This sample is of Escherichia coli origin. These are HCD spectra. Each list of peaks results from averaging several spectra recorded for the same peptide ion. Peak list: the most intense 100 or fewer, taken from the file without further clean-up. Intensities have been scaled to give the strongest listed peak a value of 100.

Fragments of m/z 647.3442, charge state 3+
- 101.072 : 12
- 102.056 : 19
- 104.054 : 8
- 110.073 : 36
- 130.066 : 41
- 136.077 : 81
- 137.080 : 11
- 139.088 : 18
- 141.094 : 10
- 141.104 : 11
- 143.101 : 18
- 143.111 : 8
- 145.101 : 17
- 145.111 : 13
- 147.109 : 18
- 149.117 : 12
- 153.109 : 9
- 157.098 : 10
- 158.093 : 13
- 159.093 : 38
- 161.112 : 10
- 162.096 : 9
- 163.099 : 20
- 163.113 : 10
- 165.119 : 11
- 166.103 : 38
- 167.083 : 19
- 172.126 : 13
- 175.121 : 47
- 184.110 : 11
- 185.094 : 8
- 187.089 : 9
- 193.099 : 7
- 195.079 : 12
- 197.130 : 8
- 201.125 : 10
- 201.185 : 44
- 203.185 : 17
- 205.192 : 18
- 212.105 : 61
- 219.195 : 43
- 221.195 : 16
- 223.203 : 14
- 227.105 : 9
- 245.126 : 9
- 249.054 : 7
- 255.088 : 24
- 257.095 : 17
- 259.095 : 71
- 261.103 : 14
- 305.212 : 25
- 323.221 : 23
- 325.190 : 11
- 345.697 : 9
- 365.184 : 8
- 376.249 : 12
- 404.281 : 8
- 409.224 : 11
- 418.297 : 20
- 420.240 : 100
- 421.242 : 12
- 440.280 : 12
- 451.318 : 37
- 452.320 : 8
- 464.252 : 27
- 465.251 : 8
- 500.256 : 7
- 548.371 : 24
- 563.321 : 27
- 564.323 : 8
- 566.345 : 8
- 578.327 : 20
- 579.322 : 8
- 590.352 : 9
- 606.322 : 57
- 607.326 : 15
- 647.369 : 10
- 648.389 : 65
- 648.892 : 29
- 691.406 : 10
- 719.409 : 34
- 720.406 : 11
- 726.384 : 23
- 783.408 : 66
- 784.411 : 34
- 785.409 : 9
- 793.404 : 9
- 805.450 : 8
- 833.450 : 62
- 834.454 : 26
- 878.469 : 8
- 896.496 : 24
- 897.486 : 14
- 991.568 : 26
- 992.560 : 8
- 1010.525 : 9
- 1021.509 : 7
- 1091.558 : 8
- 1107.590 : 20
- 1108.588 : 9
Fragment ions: {"136.077": "Y immonium", "137.080": "Y immonium isotope", "158.093": "y1-NH3+", "159.093": "W immonium", "175.121": "y1+", "245.126": "y2-NH3+", "305.212": "intact tag", "325.190": "int. LNP", "420.240": "b1+", "421.242": "b1+ isotope", "464.252": "y4+", "465.251": "y4+ isotope", "563.321": "y5+", "564.323": "y5+ isotope", "578.327": "a2+", "579.322": "a2+ isotope", "606.322": "b2+", "607.326": "b2+ isotope", "691.406": "a3+", "719.409": "b3+", "720.406": "b3+ isotope", "726.384": "y6+", "783.408": "y7+", "784.411": "y7+ isotope", "785.409": "y7+ 2nd isotope", "805.450": "a4+", "833.450": "b4+", "834.454": "b4+ isotope", "896.496": "y8+", "897.486": "y8+ isotope", "1010.525": "y9+", "1107.590": "y10+", "1108.588": "y10+ isotope"}
Sequence: (+304.21)-DWLNPNLGYVTTSR
Reliability: very strong
PTMs: an iTRAQ 8-plex tag on the N-terminus; Molecular formula: C80[13C]7H134N23[15N]O26; Matched intensity: 43%; Species: Escherichia coli